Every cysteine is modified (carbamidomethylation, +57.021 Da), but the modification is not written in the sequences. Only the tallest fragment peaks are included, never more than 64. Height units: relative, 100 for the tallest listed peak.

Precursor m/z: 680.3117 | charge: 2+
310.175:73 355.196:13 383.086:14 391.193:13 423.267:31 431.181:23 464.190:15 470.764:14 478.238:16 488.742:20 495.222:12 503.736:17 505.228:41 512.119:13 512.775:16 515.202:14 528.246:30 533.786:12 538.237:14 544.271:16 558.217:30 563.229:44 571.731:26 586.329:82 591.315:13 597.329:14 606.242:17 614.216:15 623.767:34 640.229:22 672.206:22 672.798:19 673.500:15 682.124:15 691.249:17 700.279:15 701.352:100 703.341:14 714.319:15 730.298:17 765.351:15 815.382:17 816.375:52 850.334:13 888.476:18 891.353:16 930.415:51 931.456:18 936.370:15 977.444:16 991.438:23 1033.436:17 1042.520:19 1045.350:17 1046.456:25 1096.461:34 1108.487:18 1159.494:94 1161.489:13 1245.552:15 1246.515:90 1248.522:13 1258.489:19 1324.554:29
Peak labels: 310.175 y2, 423.267 y3, 586.329 y4, 701.352 y5, 816.375 y6, 930.415 y7, 1159.494 y9, 1246.515 y10, 623.767 y10++, 571.731 y9-NH3++
Shortlist: {"ISNDNDN(deam)YLYK": "near certain, 98%"}
Explained intensity: 39% | Cleavages seen: 8 of 10 | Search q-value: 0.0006 | From protein: Outer membrane receptor for ferrienterochelin and colicins (SAMN05444388_103236, A0A1M5KW87) | Protein positions: 291-301 | Protein's organism: Flavobacterium johnsoniae | Order not fixed by the main ion series: N3-D4, Y10-K11

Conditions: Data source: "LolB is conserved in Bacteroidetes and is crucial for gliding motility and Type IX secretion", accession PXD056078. Source organism: Flavobacterium johnsoniae. Digestion protease: trypsin. Spectra were acquired on timsTOF Pro.